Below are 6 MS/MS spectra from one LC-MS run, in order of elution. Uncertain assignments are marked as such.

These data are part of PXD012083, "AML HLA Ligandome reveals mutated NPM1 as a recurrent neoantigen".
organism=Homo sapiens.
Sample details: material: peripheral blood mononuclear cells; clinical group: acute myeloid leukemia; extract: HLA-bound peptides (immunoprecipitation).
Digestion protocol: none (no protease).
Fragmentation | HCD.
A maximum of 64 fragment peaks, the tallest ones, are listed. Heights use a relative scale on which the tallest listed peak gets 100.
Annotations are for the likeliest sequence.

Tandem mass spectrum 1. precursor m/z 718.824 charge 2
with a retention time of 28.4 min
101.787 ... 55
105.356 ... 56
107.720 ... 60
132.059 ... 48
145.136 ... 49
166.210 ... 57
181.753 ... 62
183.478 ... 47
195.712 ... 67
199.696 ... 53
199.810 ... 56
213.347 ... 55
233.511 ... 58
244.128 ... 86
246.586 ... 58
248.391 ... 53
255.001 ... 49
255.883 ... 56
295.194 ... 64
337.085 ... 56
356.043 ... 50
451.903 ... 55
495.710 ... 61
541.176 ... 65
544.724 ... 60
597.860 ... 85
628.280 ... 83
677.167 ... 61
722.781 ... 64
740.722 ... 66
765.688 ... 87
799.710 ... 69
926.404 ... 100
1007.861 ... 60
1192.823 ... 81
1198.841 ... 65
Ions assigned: none made
Best hit: no reliable match

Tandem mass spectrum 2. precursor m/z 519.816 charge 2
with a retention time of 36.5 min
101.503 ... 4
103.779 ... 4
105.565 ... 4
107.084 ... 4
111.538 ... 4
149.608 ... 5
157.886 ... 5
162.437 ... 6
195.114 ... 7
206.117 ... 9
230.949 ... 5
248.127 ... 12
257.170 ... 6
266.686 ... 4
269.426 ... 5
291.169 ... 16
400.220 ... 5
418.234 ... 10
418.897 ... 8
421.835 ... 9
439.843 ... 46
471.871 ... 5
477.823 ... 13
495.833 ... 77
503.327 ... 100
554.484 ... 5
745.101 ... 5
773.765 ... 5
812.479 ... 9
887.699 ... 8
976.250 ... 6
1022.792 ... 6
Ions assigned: none made
Best hit: unidentified

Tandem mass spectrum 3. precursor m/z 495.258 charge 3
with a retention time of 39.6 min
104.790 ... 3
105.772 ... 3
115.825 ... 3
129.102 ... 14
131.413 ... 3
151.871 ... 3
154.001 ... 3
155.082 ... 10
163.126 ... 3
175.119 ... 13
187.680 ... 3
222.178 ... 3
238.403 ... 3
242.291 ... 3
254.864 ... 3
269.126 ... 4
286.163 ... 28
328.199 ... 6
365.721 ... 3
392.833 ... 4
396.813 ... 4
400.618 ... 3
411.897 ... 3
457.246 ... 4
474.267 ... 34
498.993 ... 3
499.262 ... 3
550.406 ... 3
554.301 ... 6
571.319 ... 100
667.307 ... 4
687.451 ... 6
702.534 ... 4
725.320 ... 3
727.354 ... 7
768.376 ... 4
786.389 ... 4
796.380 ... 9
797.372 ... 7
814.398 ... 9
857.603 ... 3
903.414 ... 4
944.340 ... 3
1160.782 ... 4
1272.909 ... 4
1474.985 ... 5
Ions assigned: none made
Best hit: no reliable match

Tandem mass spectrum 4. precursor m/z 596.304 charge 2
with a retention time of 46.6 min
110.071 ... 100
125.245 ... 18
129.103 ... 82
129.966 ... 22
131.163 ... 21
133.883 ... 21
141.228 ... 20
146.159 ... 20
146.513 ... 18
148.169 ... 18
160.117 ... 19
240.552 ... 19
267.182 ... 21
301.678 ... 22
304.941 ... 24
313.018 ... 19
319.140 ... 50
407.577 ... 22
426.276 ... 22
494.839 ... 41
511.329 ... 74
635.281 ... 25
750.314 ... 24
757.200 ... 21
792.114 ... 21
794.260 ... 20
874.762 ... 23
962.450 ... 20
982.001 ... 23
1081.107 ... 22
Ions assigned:
| m/z | ion |
|---|---|
| 319.140 | y2 +HY |
| 635.281 | y5 +SQT |
| 750.314 | y6 +D |
| 962.450 | y8 +VI |
| 110.071 | Imm-H |
Best hit: KTVIDSQTHY
Estimated confidence: highly likely, 90%
Chemical formula: C52H82N14O18 | Monoisotopic mass: 1190.5932 Da | Matched intensity: 25% | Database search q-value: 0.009 | Taxon: Homo sapiens

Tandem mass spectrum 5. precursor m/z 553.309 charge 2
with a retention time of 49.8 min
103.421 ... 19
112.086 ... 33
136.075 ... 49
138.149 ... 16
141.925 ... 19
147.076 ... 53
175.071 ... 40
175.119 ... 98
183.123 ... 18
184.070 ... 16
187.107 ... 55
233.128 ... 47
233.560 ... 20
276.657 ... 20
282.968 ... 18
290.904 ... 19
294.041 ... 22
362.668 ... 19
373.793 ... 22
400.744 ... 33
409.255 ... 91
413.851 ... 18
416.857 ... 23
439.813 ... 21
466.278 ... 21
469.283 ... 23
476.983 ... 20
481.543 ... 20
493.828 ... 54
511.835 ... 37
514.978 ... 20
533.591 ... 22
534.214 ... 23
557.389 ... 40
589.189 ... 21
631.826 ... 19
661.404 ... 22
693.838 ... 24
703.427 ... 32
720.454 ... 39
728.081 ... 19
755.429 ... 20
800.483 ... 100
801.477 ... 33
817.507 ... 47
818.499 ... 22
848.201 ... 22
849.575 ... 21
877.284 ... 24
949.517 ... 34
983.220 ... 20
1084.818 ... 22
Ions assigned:
| m/z | ion |
|---|---|
| 175.119 | y1 +R |
| 557.389 | y4 +LIR |
| 720.454 | y5 +Y |
| 817.507 | y6 +P |
| 409.255 | y6^2 |
| 466.278 | y7^2 +N |
| 175.071 | b2 +SS |
| 703.427 | y5-NH3 |
| 800.483 | y6-NH3 |
| 400.744 | y6-NH3^2 |
| 147.076 | a2 |
| 112.086 | Imm-R-NH3 |
| 136.075 | Imm-Y |
Best hit: SSNPYLIRR
Estimated confidence: highly likely, 95%
Chemical formula: C48H80N16O14 | Monoisotopic mass: 1104.6040 Da | Matched intensity: 42% | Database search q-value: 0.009

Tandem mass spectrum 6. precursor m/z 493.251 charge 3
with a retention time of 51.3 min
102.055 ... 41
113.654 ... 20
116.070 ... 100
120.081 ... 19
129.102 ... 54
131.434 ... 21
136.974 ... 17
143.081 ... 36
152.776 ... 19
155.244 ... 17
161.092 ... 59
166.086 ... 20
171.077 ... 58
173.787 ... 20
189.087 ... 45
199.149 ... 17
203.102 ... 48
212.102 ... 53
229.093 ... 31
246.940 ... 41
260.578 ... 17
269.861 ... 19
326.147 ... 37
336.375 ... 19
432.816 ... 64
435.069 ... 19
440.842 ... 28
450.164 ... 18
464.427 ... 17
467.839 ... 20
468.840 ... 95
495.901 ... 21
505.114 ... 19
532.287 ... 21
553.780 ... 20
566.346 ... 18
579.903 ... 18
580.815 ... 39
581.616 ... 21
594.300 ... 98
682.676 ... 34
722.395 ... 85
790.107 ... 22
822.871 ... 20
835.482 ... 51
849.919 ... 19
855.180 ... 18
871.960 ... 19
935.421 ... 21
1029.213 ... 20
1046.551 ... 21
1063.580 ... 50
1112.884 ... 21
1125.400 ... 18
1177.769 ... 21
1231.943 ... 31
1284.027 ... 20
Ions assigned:
| m/z | ion |
|---|---|
| 166.086 | y1 +F |
| 594.300 | y5 |
| 722.395 | y6 +K |
| 835.482 | y7 +L |
| 1063.580 | y9 +NN |
| 532.287 | y9^2 |
| 580.815 | y10^2 +P |
| 189.087 | b2 +ST |
| 1046.551 | y9-NH3 |
| 171.077 | b2-H2O |
| 161.092 | a2 |
| 326.147 | int(PNN) |
| 102.055 | Imm-E |
| 120.081 | Imm-F |
Best hit: STEPNNLKARNSF
Estimated confidence: almost certain, 99%
Chemical formula: C62H100N20O22 | Monoisotopic mass: 1476.7321 Da | Matched intensity: 35% | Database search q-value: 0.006 | Taxon: Homo sapiens